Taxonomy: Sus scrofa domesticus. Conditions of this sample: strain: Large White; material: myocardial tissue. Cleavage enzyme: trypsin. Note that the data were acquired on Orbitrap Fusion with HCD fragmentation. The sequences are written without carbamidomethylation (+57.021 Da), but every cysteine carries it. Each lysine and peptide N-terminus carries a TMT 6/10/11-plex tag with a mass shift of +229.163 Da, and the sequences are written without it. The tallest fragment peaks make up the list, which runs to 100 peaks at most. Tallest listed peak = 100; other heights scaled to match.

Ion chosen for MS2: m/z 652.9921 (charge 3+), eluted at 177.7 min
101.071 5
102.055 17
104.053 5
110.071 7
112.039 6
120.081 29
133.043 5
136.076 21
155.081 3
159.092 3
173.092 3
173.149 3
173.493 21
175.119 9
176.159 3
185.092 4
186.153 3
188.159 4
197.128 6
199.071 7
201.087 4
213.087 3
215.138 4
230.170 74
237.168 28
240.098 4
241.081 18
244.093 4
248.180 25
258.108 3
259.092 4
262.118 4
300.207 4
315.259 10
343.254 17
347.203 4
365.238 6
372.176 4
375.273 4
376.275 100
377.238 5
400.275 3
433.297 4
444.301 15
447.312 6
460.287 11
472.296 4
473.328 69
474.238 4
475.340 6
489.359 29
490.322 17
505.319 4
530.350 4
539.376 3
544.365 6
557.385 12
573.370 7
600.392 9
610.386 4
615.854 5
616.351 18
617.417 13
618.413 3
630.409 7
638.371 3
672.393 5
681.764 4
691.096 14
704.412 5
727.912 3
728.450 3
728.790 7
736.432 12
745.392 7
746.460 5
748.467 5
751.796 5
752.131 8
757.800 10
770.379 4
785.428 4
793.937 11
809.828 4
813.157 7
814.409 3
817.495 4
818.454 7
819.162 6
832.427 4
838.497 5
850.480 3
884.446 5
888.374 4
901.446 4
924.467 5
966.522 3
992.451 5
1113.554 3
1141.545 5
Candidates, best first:
  LGTDESCFNMILATR [high]
Modified residues: only the fixed ones
Formula: C80[13C]4H138N21[15N]O27S2
Theoretical neutral mass: 1955.9648 Da
Error: -5.3 ppm
Share of listed intensity explained: 32%
Bonds covered: 12 of 14
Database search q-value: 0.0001
Protein: Annexin (ANXA7, A0A8D1H0T0)
Position in protein: 435-449
Organism: Sus scrofa
Labelled peaks: 102.055: immonium E | 104.053: immonium M | 120.081: immonium F | 133.043: immonium C(cam) | 175.119: y1 | 230.170: whole tag | 315.259: a1 | 343.254: b1 | 347.203: y3 | 400.275: b2 | 460.287: y4 | 473.328: a3 | 573.370: y5 | 616.351: b4 | 704.412: y6 | 745.392: b5 | 814.409: b6-H2O | 818.454: y7 | 832.427: b6 | 992.451: b7